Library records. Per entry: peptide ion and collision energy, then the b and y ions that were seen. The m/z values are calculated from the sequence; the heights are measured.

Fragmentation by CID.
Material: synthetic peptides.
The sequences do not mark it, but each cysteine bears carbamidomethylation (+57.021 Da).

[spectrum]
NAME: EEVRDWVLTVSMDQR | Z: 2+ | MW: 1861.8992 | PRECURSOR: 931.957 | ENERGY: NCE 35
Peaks
303.178,"388" <y2+>
358.161,"30" <b3+>
418.204,"15" <y3+>
514.262,"60" <b4+>
549.245,"30" <y4+>
564.788,"15" <b9++>
617.816,"75" <y10++>
629.289,"179" <b5+>
636.277,"89" <y5+>
657.838,"15" <b11++>
735.345,"119" <y6+>
753.380,"209" <y12++>
780.872,"119" <b13++>
802.914,"999" <y13++>
815.368,"75" <b6+>
836.393,"75" <y7+>
844.901,"60" <b14++>
867.436,"522" <y14++>
914.437,"641" <b7+>
949.477,"104" <y8+>
1027.521,"119" <b8+>
1048.546,"45" <y9+>
1128.568,"30" <b9+>
1227.637,"89" <b10+>
1234.625,"313" <y10+>
1349.652,"45" <y11+>
1560.736,"939" <b13+>
1688.795,"45" <b14+>

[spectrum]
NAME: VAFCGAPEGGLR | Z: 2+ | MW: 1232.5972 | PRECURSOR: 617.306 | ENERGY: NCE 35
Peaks
288.203,"10" <y2+>
318.181,"40" <b3+>
345.224,"20" <y3+>
378.704,"10" <y8++>
402.246,"70" <y4+>
458.719,"110" <y9++>
478.212,"110" <b4+>
531.289,"20" <y5+>
532.253,"999" <y10++>
535.233,"50" <b5+>
567.772,"80" <y11++>
606.270,"390" <b6+>
628.341,"869" <y6+>
699.378,"100" <y7+>
756.400,"470" <y8+>
832.366,"30" <b8+>
889.387,"10" <b9+>
916.431,"260" <y9+>
1059.493,"30" <b11+>
1063.499,"60" <y10+>

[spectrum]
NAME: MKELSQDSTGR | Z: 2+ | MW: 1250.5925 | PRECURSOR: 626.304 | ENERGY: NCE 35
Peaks
232.140,"20" <y2+>
260.143,"190" <b2+>
268.127,"10" <y5++>
333.188,"30" <y3+>
389.185,"270" <b3+>
420.220,"350" <y4+>
502.269,"210" <b4+>
535.247,"190" <y5+>
560.783,"340" <y10++>
589.301,"80" <b5+>
663.306,"230" <y6+>
717.360,"60" <b6+>
750.338,"829" <y7+>
832.387,"230" <b7+>
863.422,"639" <y8+>
919.419,"20" <b8+>
992.464,"999" <y9+>
1020.467,"20" <b9+>
1077.488,"20" <b10+>
1120.559,"30" <y10+>

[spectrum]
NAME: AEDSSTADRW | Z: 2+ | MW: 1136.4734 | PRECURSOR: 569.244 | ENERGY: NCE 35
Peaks
201.087,"337" <b2+>
205.097,"174" <y1+>
316.114,"302" <b3+>
361.198,"197" <y2+>
403.146,"325" <b4+>
467.199,"81" <b9++>
469.204,"93" <y8++>
476.225,"593" <y3+>
490.178,"197" <b5+>
533.725,"93" <y9++>
547.262,"837" <y4+>
591.226,"128" <b6+>
648.310,"779" <y5+>
662.263,"139" <b7+>
735.342,"511" <y6+>
777.290,"116" <b8+>
822.374,"430" <y7+>
933.391,"581" <b9+>
937.401,"999" <y8+>